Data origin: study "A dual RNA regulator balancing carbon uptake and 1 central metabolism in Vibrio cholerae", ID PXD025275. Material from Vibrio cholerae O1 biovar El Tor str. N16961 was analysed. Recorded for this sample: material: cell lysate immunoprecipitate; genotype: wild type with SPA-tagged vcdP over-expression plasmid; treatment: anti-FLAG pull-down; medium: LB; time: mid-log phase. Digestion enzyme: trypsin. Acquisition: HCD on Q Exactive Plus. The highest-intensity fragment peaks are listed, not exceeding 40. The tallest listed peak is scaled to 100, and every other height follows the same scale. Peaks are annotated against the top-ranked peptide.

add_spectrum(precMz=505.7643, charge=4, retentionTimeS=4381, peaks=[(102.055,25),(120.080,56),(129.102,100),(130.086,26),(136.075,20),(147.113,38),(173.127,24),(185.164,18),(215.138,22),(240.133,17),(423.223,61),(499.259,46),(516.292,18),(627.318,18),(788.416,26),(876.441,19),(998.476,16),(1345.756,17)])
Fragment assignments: {"y1": 147.113, "y3": 423.223, "b4": 499.259, "b5": 627.318, "b8": 998.476, "y1-H2O": 129.102, "y1-NH3": 130.086, "y8-H2O": 876.441, "b2-NH3++": 120.080, "int TL": 215.138, "immonium E": 102.055}
Peptide candidates:
- VRNEQELEKEAGTLFEK: very likely, 90%
Mods: none; Chemical formula: C87H142N24O31; Precursor mass error: +0.4 ppm; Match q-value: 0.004; Neutral mass: 2019.028 Da